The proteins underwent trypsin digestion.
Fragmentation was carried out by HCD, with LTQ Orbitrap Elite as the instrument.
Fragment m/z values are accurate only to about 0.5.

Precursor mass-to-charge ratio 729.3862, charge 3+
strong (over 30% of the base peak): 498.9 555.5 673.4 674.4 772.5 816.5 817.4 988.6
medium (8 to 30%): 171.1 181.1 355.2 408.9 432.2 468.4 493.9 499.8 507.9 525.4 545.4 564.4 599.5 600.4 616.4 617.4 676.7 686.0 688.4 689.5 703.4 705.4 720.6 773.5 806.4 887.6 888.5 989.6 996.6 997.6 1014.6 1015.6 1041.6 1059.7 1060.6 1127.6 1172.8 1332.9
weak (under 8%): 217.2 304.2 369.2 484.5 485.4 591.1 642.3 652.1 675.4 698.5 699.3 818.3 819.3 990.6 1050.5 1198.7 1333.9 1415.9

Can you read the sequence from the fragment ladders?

Charge 3+ and m/z 729.3862 put the neutral mass of the precursor at 2185.137 Da.

y ladder (C-terminus first), start = water + proton (19.018):
y2 304.2: +285.2 = a gap consistent with E + R, or V + W
y3 432.2: +128.0 = K/Q
y4 545.4: +113.2 = L/I
y5 616.4: +71.0 = A
y6 673.4: +57.0 = G
y7 772.5: +99.1 = V
y8 887.6: +115.1 = D
y9 988.6: +101.0 = T
y10 1059.7: +71.1 = A
y11 1172.8: +113.1 = L/I
Taking the last y ion from MH+ leaves 1013.3 = residues not identified by this step

b fragments, read from the N-terminus, starting with one proton (1.007):
b? 369.2: +368.2 = residues not identified by this step
b? 468.4: +99.2 = V
b? 525.4: +57.0 = G
b? 688.4: +163.0 = Y
b? 816.5: +128.1 = K/Q
b? 1014.6: +198.1 = a gap consistent with P + T, or V + V
b? 1127.6: +113.0 = L/I
b? 1198.7: +71.1 = A

These steps get as far as (368.2 Da)VGY(K/Q)(198.1 Da)LATDVGAL(K/Q)(285.2 Da), leaving the gaps open. Read L as L or I.

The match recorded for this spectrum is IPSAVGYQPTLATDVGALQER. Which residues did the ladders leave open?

IPSA accounts for the 368.2 gap (calc. 368.206).
PT accounts for the 198.1 gap (calc. 198.100).
ER accounts for the 285.2 gap (calc. 285.144).
Its calculated mass is 2185.138 Da, and the precursor gives 2185.137.

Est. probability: 0.99
Peak identities: y_2 = 304.2, y_3 = 432.2, y_4 = 545.4, y_5 = 616.4, y_6 = 673.4, y_7 = 772.5, y_8 = 887.6, y_9 = 988.6, y_10 = 1059.7, y_11 = 1172.8, y_13++ = 686.0, b_4 = 369.2, b_5 = 468.4, b_6 = 525.4, b_7 = 688.4, b_8 = 816.5, b_8++ = 408.9, b_10 = 1014.6, b_10++ = 507.9, b_11 = 1127.6, b_11++ = 564.4, b_12 = 1198.7, y_10-H2O = 1041.6, b_10-H2O++ = 498.9, b_11-H2O++ = 555.5, y_6 M+1 = 674.4, y_7 M+1 = 773.5, y_8 M+1 = 888.5, y_9 M+1 = 989.6, b_10 M+1 = 1015.6, y_10 M+1 = 1060.6